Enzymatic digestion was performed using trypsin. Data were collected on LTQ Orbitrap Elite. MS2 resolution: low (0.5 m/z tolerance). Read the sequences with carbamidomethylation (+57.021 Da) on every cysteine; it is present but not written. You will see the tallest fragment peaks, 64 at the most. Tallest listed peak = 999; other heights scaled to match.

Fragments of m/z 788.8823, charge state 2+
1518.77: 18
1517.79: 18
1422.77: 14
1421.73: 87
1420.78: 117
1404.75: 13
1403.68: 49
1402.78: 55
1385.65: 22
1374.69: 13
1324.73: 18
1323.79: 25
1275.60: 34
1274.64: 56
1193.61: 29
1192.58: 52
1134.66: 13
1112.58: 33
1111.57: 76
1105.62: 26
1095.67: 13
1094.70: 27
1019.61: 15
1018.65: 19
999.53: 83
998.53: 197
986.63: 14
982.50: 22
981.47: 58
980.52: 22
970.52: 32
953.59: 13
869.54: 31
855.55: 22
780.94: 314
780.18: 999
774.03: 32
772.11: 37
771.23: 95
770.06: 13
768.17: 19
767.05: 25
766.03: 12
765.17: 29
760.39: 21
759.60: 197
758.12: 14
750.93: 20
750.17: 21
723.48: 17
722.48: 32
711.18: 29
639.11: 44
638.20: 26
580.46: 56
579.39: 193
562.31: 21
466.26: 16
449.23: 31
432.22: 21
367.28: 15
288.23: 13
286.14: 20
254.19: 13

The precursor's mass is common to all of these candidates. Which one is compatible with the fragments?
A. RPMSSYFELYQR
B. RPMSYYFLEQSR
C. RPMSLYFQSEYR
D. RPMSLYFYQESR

A, RPMSSYFELYQR. Per candidate, the matched b and y ions number 17 for A, 7 for B, 7 for C and 7 for D.

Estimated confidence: confident
Explained peaks: prec-H2O^2+ 780.18, b8 998.53, y4 579.39, y11 1420.78, y11 isotope 1421.73, b8 isotope 999.53, b9 1111.57, b8-NH3 981.47, y4 isotope 580.46, b10 1274.64, y9 1192.58, b10 isotope 1275.60, b9 isotope 1112.58, b6 722.48, a8 970.52, b7 869.54, y3-NH3 449.23, y9 isotope 1193.61, b9-NH3 1094.70, y8 1105.62, y10 1323.79, b11-NH3 1385.65, b8-H2O 980.52, y6 855.55, b8-NH3 isotope 982.50, y4-NH3 562.31, y10 isotope 1324.73, b6 isotope 723.48, b3-H2O 367.28, b2 254.19, b9-NH3 isotope 1095.67